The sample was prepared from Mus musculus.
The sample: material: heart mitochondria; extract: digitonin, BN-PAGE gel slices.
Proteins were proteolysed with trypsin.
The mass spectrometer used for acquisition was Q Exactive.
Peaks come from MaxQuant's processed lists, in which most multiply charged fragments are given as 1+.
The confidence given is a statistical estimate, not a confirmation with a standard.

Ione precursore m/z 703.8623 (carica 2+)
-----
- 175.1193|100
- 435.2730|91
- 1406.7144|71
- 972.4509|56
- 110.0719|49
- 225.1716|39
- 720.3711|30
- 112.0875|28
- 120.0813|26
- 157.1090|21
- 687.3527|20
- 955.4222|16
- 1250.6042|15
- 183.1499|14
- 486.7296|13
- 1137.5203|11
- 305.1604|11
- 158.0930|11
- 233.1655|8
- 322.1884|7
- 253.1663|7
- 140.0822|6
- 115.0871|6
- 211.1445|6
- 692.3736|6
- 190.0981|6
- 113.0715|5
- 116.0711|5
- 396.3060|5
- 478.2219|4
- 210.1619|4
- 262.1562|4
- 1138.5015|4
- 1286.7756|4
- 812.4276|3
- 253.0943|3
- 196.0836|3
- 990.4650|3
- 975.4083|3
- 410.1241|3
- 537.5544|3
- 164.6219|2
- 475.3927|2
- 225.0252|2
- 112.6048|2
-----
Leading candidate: RIFSSEHDIFR
Est. probability: 99%
Monoisotopic mass: 1405.7102 Da; Bonds covered: 7 of 10; From protein: Long-chain specific acyl-CoA dehydrogenase, mitochondrial (Acadl, P51174); Residues: 51-61; Neutral mass: 1405.710 Da
Peaks accounted for: y1 175.1193, y3 435.2730, prec 1406.7144, b8 972.4509, Imm-H 110.0719, b6 720.3711, Imm-R-17 112.0875, Imm-F 120.0813, y1-18 157.1090, y5 687.3527, b8-17 955.4222, y10 1250.6042, b8^2+ 486.7296, y9 1137.5203, y2-17 305.1604, y1-17 158.0930, y2 322.1884, b2-17 253.1663, a6 692.3736, b8-17^2+ 478.2219, HD internal 253.0943, y8 990.4650